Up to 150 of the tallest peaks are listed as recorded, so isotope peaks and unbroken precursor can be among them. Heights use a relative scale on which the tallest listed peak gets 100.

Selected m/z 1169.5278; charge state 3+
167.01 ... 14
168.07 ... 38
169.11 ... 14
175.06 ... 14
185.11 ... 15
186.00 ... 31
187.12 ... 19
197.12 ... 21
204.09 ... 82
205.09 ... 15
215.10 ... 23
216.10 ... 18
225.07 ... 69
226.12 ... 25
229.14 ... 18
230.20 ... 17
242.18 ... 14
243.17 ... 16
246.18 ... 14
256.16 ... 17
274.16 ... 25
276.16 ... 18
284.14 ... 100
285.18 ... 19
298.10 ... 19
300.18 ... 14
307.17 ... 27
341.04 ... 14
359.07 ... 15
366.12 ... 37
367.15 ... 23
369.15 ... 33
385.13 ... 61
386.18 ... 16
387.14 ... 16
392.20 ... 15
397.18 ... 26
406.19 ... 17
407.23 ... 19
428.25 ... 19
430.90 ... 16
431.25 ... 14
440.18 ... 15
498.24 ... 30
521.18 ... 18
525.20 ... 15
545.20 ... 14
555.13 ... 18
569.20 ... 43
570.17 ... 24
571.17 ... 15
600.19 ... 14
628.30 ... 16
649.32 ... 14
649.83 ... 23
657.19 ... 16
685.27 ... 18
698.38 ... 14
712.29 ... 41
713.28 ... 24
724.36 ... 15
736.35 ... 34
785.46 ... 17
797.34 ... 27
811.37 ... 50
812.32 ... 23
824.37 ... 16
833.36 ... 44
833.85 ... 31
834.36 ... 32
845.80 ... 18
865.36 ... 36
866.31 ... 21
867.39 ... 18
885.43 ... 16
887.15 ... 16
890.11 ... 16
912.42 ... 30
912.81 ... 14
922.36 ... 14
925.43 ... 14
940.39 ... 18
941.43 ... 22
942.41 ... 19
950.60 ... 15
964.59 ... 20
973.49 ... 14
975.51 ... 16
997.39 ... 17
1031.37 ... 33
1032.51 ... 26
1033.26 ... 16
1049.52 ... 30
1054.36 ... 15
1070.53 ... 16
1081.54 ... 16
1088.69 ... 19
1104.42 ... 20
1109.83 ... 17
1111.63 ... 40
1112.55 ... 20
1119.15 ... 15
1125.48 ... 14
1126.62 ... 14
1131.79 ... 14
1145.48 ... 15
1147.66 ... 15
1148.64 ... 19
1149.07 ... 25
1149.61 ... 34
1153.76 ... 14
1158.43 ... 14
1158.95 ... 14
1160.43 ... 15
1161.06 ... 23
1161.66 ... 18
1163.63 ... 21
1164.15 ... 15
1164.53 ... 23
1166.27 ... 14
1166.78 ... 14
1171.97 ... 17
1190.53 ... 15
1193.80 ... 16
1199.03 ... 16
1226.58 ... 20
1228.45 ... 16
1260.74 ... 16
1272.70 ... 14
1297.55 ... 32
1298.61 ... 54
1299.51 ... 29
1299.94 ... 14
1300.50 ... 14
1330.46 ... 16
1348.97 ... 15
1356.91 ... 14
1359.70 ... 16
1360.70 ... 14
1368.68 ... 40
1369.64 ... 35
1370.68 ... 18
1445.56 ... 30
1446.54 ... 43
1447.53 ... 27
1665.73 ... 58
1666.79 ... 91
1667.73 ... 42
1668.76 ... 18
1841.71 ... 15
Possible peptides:
1) SHC(+57.02)IAE(+14.02)VENDEM(+15.99)PADLPSLAADFVESKDVC(+57.02)K - probable
PTMs: carbamidomethylation on C3, methylation on E6, oxidation on M12 and carbamidomethylation on C30; Monoisotopic mass: 3505.5687 Da; Precursor error: -2.0 ppm; Cleavages seen: 23 of 30; From protein: Albumin (ALB, P02768); Location: 311-341; Taxon: Homo sapiens; Observed mass: 3505.562 Da
Peaks accounted for: 197.12 (a2); 225.07 (b2); 307.17 (y2); 385.13 (b3); 386.18 (b3 13C); 406.19 (y3); 498.24 (b4); 521.18 (y4); 569.20 (b5); 649.32 (y5); 712.29 (b6); 713.28 (b6 13C); 736.35 (y6); 811.37 (b7); 812.32 (b7 13C); 833.36 (y15^2); 865.36 (y7); 866.31 (y7 13C); 890.11 (y16^2); 912.42 (b16-H2O^2 or a8); 922.36 (b8-H2O); 940.39 (b8); 964.59 (y8); 1031.37 (y19^2); 1054.36 (b9); 1111.63 (y9); 1112.55 (y9 13C); 1163.63 (prec-H2O^3); 1226.58 (y10); 1297.55 (y11); 1298.61 (b11); 1299.51 (b11 13C); 1368.68 (y12); 1369.64 (y12 13C); 1445.56 (b12); 1665.73 (y15); 1841.71 (b16)

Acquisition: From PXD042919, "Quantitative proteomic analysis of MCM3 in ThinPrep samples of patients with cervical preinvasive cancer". Sample species: Homo sapiens. The sample: material: cervical cytology cells (ThinPrep liquid-based sample); method: Orbitrap Fusion Lumos, DDA. The proteins had been digested by trypsin. Fragments were measured at unit resolution, so match them within 0.5 m/z.